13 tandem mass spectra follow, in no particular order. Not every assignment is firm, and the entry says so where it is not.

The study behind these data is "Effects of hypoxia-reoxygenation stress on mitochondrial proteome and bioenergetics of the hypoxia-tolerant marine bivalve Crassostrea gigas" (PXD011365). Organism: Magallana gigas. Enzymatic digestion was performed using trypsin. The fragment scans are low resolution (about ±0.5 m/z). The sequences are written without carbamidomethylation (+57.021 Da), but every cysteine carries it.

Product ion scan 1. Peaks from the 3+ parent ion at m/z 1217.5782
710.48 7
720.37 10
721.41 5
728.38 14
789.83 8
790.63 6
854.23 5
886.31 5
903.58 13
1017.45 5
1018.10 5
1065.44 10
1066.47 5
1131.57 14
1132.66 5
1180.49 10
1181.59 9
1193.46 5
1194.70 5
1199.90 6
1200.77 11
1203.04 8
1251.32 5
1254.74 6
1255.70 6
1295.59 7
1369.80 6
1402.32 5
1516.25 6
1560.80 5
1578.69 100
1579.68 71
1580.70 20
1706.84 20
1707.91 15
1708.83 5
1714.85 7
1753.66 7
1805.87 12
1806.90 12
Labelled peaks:
886.31: b17++
1017.45: y8-NH3+
1131.57: y9+
1132.66: y9+ isotope
1200.77: b12+
1251.32: b25-H2O++
Rank 1: VTTESPAKADVTDNLDLLGTTSSSDPWNLDNMNK isolated at M+1, about even, 55%; VTTESPAKADVTDN(+0.98)LDLLGTTSSSDPWNLDNMNK, less likely, 5%
Deamidation and a 13C precursor both add about 1 Da.

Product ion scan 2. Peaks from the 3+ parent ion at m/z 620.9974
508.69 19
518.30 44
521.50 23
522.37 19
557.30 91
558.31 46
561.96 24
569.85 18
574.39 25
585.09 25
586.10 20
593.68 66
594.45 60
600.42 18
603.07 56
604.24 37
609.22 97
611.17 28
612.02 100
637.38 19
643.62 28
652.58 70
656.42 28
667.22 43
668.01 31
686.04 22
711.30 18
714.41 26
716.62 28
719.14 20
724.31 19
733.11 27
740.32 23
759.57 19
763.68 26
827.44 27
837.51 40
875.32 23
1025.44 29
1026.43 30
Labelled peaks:
521.50: b10++
557.30: y5+
603.07: b11++
652.58: b12++
656.42: y6+
714.41: a7+
716.62: y13++
724.31: b7-H2O+
Rank 1: EVSIDPTVVTYVPTSPR isolated at M+1, about even, 60%

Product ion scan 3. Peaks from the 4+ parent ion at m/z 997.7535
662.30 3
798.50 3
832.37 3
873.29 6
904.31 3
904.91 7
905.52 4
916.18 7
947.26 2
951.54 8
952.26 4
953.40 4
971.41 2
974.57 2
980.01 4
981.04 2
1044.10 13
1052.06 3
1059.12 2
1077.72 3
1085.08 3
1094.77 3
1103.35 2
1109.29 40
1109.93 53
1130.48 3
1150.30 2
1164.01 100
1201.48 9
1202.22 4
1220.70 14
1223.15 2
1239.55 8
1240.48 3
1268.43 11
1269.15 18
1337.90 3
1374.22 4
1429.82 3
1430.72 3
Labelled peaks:
662.30: b7+
951.54: b19++
1109.29: y21++
1164.01: y33+++
1201.48: y34+++
1220.70: y35+++
1223.15: y23++
1268.43: y37+++
1337.90: y25++
1429.82: y27++
Rank 1: ALSGGIYPVSAILANDEVMLTIKPGEHGSTYGGNPLGCK isolated at M+1, less likely, 30%; ALSGGIYPVSAILANDEVMLTIKPGEHGSTYGGN(+0.98)PLGCK, less likely, 30%; ALSGGIYPVSAILAN(+0.98)DEVMLTIKPGEHGSTYGGNPLGCK, less likely, 10%

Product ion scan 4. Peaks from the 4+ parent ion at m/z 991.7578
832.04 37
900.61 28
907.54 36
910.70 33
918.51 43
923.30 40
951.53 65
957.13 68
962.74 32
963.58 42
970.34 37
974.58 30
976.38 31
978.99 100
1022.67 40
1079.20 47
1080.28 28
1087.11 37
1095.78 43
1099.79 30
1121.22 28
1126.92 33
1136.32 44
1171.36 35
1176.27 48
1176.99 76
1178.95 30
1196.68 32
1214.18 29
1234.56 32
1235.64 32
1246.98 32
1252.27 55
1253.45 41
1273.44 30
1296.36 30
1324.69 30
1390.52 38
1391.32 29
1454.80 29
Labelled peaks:
907.54: y9+
1022.67: y20++
1079.20: y21++
1095.78: y11+
1121.22: b21++
1171.36: y23++
1196.68: y12+
1214.18: y35+++
1246.98: b23++
1296.36: y25++
1324.69: y14+
1390.52: y27++
Rank 1: LPLINDGYAVQSTSYALLAHINHFGATTSSDSTSGLIK isolated at M+1, more likely than not, 70%; LPLINDGYAVQ(+0.98)STSYALLAHINHFGATTSSDSTSGLIK, less likely, 5%
Deamidation and a 13C precursor both add about 1 Da.

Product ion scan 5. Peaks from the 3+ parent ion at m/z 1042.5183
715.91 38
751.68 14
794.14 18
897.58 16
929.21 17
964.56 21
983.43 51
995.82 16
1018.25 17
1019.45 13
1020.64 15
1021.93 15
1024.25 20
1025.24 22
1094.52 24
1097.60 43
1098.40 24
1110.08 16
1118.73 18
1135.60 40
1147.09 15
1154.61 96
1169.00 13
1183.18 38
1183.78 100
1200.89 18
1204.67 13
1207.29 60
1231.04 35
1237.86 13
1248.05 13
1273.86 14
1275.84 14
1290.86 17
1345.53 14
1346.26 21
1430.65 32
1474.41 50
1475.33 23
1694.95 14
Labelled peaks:
715.91: y14++
751.68: y15++
929.21: y19++
964.56: y20++
1430.65: y14+
1694.95: b16+
Rank 1: YADVLFDILFAGGQLAPGGSIVEDSTDPEK isolated at M+1, about even, 60%

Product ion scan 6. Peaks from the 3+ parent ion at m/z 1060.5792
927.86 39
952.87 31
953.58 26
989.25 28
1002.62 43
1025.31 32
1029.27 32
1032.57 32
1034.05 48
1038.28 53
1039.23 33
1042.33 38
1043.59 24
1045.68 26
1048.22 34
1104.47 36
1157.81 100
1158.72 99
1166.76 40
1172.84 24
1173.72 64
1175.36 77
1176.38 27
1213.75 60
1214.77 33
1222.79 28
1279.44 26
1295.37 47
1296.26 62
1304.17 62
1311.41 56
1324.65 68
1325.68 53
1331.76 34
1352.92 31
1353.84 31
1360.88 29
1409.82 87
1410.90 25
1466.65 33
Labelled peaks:
927.86: y18++
952.87: b18++
989.25: y9+
1002.62: b19++
1038.28: b20++
1104.47: y10+
1175.36: y11+
1176.38: y11+ isotope
1324.65: b12+
1325.68: b12+ isotope
1331.76: y13+
1409.82: b27++
1466.65: b28++
Rank 1: TTLIAQLLEHGFPVVDLGVADDTVEALLTK isolated at M+1, highly likely, 90%

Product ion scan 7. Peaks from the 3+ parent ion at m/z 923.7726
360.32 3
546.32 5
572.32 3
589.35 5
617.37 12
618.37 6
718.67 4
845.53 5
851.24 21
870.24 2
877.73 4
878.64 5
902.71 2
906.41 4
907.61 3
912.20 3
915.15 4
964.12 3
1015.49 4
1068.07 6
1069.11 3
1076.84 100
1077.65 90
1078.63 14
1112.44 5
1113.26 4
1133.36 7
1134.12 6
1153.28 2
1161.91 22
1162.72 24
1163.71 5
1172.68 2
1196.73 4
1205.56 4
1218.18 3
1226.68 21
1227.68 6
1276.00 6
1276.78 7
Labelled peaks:
360.32: y3+
546.32: y5+
589.35: a6+
617.37: b6+
618.37: b6+ isotope
851.24: y24+++
906.41: b17++
964.12: y18++
1015.49: y10+
1076.84: y20++
1112.44: b21++
1161.91: y22++
1205.56: b23++
1226.68: y23++
Rank 1: AFVEGLPEGLQ(+0.98)HECGEGGQNLSVGQR, about even, 40%; AFVEGLPEGIQ(+0.98)HECGEGGQNLSVGQR, about even, 40%
Mass alone cannot separate the I and L versions.

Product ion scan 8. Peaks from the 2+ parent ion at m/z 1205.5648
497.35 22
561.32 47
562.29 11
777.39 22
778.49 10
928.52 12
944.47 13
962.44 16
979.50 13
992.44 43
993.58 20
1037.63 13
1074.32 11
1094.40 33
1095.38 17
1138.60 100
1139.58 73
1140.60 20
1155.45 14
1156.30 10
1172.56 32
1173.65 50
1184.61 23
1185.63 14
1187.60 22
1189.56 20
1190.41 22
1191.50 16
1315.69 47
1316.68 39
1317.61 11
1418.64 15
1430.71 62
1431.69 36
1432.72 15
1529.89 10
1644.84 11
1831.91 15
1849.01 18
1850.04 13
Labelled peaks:
561.32: y5+
562.29: y5+ isotope
777.39: y7+
778.49: y7+ isotope
962.44: b9-NH3+
979.50: b9+
992.44: y9+
993.58: y9+ isotope
1037.63: y19++
1094.40: b10+
1095.38: b10+ isotope
1184.61: y11-H2O+
1189.56: b11-H2O+
1190.41: b11-NH3+
1191.50: b11-NH3+ isotope
1315.69: y12+
1316.68: y12+ isotope
1430.71: y13+
1431.69: y13+ isotope
1529.89: y14+
Rank 1: YTASNNDNVDLPISQSEPIM(+15.99)GK isolated at M+1, more likely than not, 75%; YTASNNDN(+0.98)VDLPISQSEPIM(+15.99)GK, less likely, 10%
Deamidation and a 13C precursor both add about 1 Da.

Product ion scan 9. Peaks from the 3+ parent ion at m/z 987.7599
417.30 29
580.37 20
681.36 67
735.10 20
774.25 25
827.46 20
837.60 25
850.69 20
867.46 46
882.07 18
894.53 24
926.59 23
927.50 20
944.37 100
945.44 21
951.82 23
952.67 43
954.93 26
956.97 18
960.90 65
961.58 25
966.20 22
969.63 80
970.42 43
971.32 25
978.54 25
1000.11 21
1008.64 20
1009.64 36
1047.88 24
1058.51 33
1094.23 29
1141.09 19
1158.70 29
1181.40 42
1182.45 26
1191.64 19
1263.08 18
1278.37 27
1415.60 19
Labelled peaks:
417.30: y3+
580.37: y4+
681.36: y5+
774.25: b6+
827.46: b7-H2O+
867.46: y6+
882.07: b15-H2O++
894.53: y14++
944.37: b8+
945.44: b8+ isotope
951.82: y15++
978.54: y7-H2O+
1009.64: y16++
1047.88: b18++
1141.09: b19++
1158.70: y19++
1181.40: y9+
1182.45: y9+ isotope
1191.64: b20++
1415.60: b12+
Rank 1: EQWDSQAVN(+0.98)DLQDSYGQEWTYNQR, about even, 55%; EQWDSQ(+0.98)AVNDLQDSYGQEWTYNQR, less likely, 15%; EQWDSQAVNDLQ(+0.98)DSYGQEWTYNQR, less likely, 15%; EQ(+0.98)WDSQAVNDLQDSYGQEWTYNQR, less likely, 10%
Positional isomers that this scan does not fully resolve.

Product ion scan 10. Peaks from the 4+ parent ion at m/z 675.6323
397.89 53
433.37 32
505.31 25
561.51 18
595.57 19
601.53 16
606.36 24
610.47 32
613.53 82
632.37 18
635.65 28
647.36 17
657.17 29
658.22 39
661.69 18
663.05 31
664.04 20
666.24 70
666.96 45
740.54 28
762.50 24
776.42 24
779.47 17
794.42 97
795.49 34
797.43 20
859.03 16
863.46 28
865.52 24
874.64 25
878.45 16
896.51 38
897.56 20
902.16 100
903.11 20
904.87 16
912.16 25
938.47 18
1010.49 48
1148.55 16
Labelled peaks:
397.89: y7++
433.37: y8++
740.54: y14++
776.42: y7-H2O+
779.47: b7-H2O+
794.42: y7+
795.49: y7+ isotope
797.43: b7+
859.03: b16-H2O++
865.52: y8+
878.45: b8-H2O+
896.51: b8+
897.56: b8+ isotope
902.16: y17++
Rank 1: ELLQLSIVPILNTNDAVAPPPQIDK isolated at M+1, highly likely, 90%

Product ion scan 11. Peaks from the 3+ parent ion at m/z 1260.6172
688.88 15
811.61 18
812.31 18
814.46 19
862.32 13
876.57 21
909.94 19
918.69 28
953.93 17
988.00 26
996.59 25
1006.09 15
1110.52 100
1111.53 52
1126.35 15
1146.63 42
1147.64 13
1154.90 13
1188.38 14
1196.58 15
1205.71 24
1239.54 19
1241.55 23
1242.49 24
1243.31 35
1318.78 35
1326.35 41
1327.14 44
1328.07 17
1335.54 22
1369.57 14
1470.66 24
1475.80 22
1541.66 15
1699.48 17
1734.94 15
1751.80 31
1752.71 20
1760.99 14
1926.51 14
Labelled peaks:
814.46: y8+
876.57: y17++
1110.52: y11+
1111.53: y11+ isotope
1126.35: b10-NH3+
1154.90: b21++
1196.58: b22-H2O++
1205.71: b22++
1239.54: b11-NH3+
1241.55: y12+
1318.78: y25++
1326.35: b24-H2O++
1335.54: b24++
1369.57: y13+
1470.66: y14+
1541.66: y15+
1751.80: y17+
1752.71: y17+ isotope
Rank 1: QMPVHYGSQDLHFVTISSPLATQMPQASGAAYAFK isolated at M+1, about even, 55%

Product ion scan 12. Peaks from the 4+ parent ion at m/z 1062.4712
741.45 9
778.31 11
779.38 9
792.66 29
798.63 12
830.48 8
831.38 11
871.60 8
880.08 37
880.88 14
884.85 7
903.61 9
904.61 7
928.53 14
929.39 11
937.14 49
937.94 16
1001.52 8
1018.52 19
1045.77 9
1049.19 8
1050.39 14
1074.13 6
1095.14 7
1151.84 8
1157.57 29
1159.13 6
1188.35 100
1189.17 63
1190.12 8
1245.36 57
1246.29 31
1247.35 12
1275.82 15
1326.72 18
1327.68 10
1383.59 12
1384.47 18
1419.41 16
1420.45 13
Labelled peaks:
741.45: b13++
778.31: b7+
792.66: y22+++
798.63: b14++
830.48: y23+++
880.08: b15++
884.85: y24+++
903.61: y9+
904.61: y9+ isotope
937.14: b16++
1001.52: y10-NH3+
1018.52: y10+
1157.57: y31+++
1188.35: y22++
1245.36: y23++
1275.82: y34+++
1326.72: y24++
1383.59: y25++
1419.41: y26++
Rank 1: GHVEPEEPQEDYANYNPDQNEEESSVNKN(+0.98)GLSIADSLK, more likely than not, 75%

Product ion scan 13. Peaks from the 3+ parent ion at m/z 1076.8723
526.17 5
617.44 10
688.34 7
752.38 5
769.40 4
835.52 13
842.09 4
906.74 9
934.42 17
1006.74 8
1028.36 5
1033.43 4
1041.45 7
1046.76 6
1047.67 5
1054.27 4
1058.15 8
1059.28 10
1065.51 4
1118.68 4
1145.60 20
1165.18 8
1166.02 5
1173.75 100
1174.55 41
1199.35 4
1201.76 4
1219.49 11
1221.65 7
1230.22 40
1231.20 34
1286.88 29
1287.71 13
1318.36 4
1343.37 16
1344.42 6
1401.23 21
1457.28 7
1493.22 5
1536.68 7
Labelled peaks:
526.17: b5-NH3+
617.44: y5+
752.38: b7-NH3+
769.40: b7+
906.74: y16++
934.42: y25+++
1145.60: y20++
1165.18: y21-H2O++
1173.75: y21++
1221.65: y22-H2O++
1230.22: y22++
1286.88: y23++
1401.23: y25++
1493.22: y27++
1536.68: y14-H2O+
Rank 1: QDAIDLILGNYTVEENEGISRPSPLQ(+0.98)AER, about even, 45%; QDAIDLILGN(+0.98)YTVEENEGISRPSPLQAER, less likely, 25%; QDAIDLILGNYTVEEN(+0.98)EGISRPSPLQAER, less likely, 15%
Positional isomers that this scan does not fully resolve.